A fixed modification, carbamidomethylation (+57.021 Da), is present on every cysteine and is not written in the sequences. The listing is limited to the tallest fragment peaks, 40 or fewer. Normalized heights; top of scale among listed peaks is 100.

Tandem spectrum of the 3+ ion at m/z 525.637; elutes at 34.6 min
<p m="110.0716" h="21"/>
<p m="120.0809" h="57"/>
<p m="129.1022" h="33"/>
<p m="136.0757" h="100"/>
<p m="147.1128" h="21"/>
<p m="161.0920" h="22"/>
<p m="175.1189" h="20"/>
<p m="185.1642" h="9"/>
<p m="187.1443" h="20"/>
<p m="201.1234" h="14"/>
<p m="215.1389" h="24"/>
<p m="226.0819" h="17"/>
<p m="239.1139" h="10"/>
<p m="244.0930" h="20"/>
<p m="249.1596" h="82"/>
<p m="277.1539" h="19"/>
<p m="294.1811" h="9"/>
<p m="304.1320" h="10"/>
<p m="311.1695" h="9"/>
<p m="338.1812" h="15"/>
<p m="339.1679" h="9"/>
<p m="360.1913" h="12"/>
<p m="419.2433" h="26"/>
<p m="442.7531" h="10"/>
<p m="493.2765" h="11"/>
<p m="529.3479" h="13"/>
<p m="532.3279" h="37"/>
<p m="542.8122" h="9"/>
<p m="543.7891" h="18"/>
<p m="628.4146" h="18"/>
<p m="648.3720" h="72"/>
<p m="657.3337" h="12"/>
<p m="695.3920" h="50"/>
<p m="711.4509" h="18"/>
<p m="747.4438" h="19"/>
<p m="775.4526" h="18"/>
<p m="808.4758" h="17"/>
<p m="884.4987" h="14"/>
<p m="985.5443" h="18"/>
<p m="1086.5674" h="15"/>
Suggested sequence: LYTLVTHVPVASFK
Reliability: very high, 99%
Could also be: -
PTMs: none; Formula: C76H119N17O19; Theoretical neutral mass: 1573.8868 Da; Intensity explained: 62%; Backbone bonds with an ion: 8 of 13; Residues the ladder does not order: L1-Y2, T3-L4, P9-S12
Peaks accounted for: 110.07 (immonium H); 120.08 (immonium F); 129.10 (y1-H2O); 136.08 (immonium Y); 147.11 (y1); 187.14 (int TL-CO); 201.12 (int VT); 215.14 (int TL); 239.11 (int TH); 249.16 (a2); 277.15 (b2); 294.18 (y2); 338.18 (int VTH); 360.19 (b3-H2O); 442.75 (y8 2+); 493.28 (y9 2+); 542.81 (y10 2+); 648.37 (y6); 747.44 (y7); 884.50 (y8); 985.54 (y9)

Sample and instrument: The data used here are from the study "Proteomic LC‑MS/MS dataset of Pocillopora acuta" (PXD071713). The sample comes from Pocillopora acuta. Sample details: material: whole larvae (pool of 10); time: stage 4 settler. The protein sample was treated with trypsin for digestion. Run on Q Exactive HF, fragmented with HCD.